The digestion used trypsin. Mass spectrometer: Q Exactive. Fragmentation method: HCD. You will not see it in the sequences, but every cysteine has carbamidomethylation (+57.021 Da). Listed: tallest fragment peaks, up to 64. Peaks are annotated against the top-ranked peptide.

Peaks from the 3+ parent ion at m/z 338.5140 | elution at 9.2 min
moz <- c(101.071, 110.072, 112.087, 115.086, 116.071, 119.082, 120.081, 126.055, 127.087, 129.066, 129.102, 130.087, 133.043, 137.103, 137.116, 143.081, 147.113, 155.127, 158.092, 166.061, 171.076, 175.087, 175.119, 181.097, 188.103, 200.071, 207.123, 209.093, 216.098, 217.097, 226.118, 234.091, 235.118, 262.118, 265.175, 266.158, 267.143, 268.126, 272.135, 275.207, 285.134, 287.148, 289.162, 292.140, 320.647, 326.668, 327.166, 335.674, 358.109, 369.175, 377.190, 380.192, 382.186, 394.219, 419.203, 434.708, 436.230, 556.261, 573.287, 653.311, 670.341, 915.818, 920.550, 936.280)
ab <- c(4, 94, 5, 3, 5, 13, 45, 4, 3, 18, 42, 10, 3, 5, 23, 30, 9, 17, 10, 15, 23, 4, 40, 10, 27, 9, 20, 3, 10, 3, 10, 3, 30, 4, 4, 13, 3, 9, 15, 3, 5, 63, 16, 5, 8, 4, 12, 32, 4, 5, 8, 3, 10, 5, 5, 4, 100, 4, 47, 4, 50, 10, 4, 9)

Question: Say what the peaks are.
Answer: 436.230 = y3, 110.072 = imm. H, 287.148 = y4++, 670.341 = y5, 573.287 = y4, 120.081 = imm. F, 175.119 = y1, 335.674 = y5++, 235.118 = PH internal, 188.103 = NT-CO internal, 207.123 = PH-CO internal, 289.162 = y2, 272.135 = y2-NH3, 327.166 = b3-NH3, 226.118 = b2-NH3, 382.186 = PHF internal, 158.092 = y1-NH3, 216.098 = NT internal, 377.190 = y6-H2O++, 419.203 = y3-NH3, 285.134 = HF internal, 112.087 = imm. R-NH3, 434.708 = y7-NH3++, 262.118 = FN internal, 653.311 = y5-NH3, 556.261 = y4-NH3

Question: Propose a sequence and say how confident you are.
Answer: KNTPHFNR
Probability: 0.99